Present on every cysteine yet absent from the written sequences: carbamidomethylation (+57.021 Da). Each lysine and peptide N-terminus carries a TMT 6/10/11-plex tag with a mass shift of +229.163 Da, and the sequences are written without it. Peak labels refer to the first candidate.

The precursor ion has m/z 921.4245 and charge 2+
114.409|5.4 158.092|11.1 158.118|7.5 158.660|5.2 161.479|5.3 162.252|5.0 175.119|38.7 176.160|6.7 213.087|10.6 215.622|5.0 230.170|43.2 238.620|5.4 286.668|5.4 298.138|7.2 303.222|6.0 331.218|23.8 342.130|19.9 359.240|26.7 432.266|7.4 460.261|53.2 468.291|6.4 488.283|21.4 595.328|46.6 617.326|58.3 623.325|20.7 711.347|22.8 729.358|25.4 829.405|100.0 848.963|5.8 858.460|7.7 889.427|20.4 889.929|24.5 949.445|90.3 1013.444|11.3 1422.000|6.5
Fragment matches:
  158.092 y1-NH3
  175.119 y1
  213.087 internal-DP
  230.170 cleaved tag
  303.222 a1
  331.218 b1
  342.130 internal-PDE
  359.240 y3
  432.266 a2
  460.261 b2
  488.283 y4
  595.328 a3
  617.326 y5
  623.325 b3
  829.405 y7
  889.427 precursor-CH4SO^2+
  889.929 precursor-CH4SO^2+ M+1
  949.445 b6-CH4SO
  1013.444 b6
Peptide: TEYM[Oxidation]QDPDEEALR - high, 99%
Modifications: oxidation on M4
Matched intensity: 83%
Protein: LIM domain-binding protein 3 (Ldb3, Q9JKS4)
Protein positions: 281-293
Species: Mus musculus
Observed mass: 1840.834 Da
Termini: one end was not made by the enzyme
Order not fixed by the main ion series: M4-D6, P7-D8, A11-L12

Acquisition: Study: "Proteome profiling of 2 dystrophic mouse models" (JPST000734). Sampled organism(s): Mus musculus. Conditions of this sample: strain: C57BL/6 background; material: tibialis anterior muscle; health: mixed: healthy and Duchenne muscular dystrophy models; multiplexed genotypes: wild type, mdx, mdx52 (3 mice each); fraction: IEF fraction 06. The proteins were cleaved with trypsin. Tandem mass spectra were obtained on Q Exactive by means of HCD fragmentation.